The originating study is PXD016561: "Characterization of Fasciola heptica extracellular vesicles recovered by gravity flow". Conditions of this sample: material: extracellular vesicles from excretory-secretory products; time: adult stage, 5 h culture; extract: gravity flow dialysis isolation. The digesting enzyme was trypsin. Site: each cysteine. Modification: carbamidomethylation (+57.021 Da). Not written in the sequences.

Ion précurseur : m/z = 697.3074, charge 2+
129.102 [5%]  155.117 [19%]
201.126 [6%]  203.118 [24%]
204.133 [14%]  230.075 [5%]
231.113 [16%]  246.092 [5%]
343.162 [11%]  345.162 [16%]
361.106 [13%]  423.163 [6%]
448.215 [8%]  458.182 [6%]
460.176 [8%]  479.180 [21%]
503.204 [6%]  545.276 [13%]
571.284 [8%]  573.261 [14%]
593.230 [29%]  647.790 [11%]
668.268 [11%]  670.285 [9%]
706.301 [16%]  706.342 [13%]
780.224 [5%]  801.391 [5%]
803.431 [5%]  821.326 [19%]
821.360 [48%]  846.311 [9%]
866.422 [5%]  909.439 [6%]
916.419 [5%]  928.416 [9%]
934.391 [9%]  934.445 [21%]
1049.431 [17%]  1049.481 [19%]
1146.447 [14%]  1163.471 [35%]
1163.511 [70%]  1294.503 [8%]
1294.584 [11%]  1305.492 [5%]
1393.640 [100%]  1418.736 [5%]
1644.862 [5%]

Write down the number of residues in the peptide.
12 residues long.

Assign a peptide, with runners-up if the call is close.
VMNDLDLNCDGK
Chance of being right: 0.99

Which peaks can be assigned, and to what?
y2 = 204.133, y5 = 593.230, y7 = 821.360, y8 = 934.445, y9 = 1049.481, y10 = 1163.511, y11^2+ = 647.790, b2 = 231.113, b3 = 345.162, b5 = 573.261, b7 = 801.391, y8-18 = 916.419, b6-18 = 670.285, a2 = 203.118, a5 = 545.276, int. NDL = 343.162

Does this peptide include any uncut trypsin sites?
There are none.

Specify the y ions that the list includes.
y2, y5, y7, y8, y9, y10 and y11.

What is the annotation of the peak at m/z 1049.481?
You are looking at y9 at m/z 1049.481, which corresponds to the last 9 residues (DLDLNCDGK), charge 1+.

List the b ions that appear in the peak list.
b2, b3, b5 and b7.